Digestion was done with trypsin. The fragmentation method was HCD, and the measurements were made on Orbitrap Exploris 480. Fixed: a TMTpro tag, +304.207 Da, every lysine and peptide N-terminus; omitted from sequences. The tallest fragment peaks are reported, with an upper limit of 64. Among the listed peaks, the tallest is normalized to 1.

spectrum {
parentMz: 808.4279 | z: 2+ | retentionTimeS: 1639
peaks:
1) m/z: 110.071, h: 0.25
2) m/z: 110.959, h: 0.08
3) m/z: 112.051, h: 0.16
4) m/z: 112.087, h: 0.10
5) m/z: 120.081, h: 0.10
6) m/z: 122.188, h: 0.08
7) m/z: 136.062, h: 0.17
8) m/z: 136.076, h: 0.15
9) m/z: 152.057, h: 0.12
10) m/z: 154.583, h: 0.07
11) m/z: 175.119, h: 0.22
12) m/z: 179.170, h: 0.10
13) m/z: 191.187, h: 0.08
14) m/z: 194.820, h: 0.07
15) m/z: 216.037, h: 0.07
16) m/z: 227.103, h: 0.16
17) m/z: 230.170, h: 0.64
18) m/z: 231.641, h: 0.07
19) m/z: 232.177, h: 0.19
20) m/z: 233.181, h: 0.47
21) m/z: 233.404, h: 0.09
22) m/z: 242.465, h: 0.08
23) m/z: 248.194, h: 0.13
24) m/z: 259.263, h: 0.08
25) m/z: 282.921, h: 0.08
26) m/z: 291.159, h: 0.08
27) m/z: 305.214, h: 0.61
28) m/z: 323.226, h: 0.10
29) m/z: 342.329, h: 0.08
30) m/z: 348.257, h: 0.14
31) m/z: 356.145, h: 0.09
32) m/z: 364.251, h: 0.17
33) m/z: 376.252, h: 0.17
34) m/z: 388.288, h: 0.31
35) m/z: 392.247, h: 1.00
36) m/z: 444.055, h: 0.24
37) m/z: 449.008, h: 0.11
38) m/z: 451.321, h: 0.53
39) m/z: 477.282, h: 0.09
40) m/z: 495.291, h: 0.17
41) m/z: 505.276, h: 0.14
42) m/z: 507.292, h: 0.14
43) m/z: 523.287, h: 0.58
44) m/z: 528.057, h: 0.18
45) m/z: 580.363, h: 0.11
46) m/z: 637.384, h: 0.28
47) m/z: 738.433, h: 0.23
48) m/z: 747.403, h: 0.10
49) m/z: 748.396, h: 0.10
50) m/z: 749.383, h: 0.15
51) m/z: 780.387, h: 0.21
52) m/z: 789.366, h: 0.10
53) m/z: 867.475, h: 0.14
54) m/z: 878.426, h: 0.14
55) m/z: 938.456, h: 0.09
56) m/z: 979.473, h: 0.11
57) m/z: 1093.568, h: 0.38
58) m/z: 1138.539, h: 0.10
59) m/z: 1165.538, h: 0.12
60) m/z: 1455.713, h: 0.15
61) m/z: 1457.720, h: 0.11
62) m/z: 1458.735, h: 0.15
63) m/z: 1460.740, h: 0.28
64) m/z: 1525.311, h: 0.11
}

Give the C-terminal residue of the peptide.
Lysine [K].

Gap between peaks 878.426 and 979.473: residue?
Observed 101.047, residue mass 101.048, matched to threonine (T).

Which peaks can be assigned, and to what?
305.214  tag ion
356.145  internal PEQ(+0.98)
364.251  a1
392.247  b1
451.321  y1
495.291  a2
505.276  b2-H2O
523.287  b2
580.363  y2
637.384  y3
738.433  y4
749.383  b4
867.475  y5
878.426  b5
979.473  b6
1093.568  y7
1165.538  b8

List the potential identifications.
SMPEQ(+0.98)TGEK, probability 99%